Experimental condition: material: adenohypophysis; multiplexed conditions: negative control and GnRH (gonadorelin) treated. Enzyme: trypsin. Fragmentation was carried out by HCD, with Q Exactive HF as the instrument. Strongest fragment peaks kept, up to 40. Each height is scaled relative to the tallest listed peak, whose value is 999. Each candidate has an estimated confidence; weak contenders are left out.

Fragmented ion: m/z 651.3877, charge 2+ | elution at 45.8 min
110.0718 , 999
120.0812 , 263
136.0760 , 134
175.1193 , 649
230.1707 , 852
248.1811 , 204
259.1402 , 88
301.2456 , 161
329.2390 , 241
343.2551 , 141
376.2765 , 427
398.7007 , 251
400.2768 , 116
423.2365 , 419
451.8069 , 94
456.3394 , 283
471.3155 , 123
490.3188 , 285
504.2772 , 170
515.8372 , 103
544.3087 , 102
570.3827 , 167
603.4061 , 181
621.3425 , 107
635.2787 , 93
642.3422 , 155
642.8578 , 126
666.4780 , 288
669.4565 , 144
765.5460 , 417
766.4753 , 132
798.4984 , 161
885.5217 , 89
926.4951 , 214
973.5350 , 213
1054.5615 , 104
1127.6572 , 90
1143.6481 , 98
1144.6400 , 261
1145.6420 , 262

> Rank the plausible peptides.
[+229.1629]-VAAVVESLER
Estimated probability: 99%
Also possible: -

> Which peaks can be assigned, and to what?
175.12 y1, 230.17 tag ion, 301.25 a1, 329.24 b1, 400.28 b2, 471.32 b3, 504.28 y4, 570.38 b4, 669.46 b5, 798.50 b6, 885.52 b7, 973.54 y9, 1127.66 b9

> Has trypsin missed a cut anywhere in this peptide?
The peptide contains none.

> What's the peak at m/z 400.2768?
Ion b2 is the peak at m/z 400.2768: the first 2 residues (VA), charge 1+.